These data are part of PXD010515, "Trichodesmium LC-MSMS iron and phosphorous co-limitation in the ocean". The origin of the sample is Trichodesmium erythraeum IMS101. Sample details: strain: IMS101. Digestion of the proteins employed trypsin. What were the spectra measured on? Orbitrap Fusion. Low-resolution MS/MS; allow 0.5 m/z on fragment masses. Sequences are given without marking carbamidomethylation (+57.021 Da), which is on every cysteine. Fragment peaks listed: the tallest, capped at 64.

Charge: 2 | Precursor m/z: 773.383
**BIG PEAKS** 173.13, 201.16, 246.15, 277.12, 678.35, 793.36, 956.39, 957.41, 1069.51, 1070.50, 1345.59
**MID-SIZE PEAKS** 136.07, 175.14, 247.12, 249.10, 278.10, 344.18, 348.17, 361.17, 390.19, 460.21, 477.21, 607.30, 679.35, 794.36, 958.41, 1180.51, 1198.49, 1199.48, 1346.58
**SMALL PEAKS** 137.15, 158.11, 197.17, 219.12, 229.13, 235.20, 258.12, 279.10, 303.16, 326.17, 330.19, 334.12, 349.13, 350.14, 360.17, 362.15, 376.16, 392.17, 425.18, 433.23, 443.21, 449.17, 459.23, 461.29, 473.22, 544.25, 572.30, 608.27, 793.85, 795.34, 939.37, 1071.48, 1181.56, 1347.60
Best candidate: TVFELYDAFVDAR - 0.99
Modifications: none; Calculated monoisotopic mass: 1544.7511 Da; Measured neutral mass: 1544.751 Da
Peak assignments:
136.07: immonium Y
158.11: y1-NH3
173.13: a2
175.14: y1
201.16: b2
229.13: y2-NH3
246.15: y2
330.19: b3-H2O
344.18: y3-NH3
348.17: b3
361.17: y3
443.21: y4-NH3
449.17: a4
459.23: b4-H2O
460.21: y4
461.29: y4 M+1
477.21: b4
572.30: b5-H2O
607.30: y5
608.27: y5 M+1
678.35: y6
679.35: y6 M+1
793.36: y7
956.39: y8
957.41: y8 M+1
1069.51: y9
1070.50: y9 M+1
1180.51: y10-H2O
1198.49: y10
1199.48: y10 M+1
1345.59: y11
1346.58: y11 M+1